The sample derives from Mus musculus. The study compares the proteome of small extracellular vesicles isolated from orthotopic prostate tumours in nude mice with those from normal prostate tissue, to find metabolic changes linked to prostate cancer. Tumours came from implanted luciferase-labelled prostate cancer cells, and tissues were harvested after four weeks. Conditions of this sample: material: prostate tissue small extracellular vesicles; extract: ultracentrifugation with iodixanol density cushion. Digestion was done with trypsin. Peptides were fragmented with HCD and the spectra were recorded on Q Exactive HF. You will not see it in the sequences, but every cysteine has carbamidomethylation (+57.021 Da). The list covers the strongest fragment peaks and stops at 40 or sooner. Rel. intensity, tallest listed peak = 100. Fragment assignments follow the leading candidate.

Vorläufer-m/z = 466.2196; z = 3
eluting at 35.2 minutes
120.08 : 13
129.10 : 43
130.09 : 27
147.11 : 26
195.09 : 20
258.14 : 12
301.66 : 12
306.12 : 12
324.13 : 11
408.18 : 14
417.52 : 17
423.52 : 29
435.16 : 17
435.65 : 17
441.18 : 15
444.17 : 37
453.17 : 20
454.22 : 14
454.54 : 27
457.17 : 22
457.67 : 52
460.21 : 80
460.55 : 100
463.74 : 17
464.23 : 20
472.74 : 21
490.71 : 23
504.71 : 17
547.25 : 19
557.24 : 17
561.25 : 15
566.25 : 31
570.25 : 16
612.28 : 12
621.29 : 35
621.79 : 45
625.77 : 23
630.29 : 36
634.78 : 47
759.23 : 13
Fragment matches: no assignments
Putative peptide: unidentified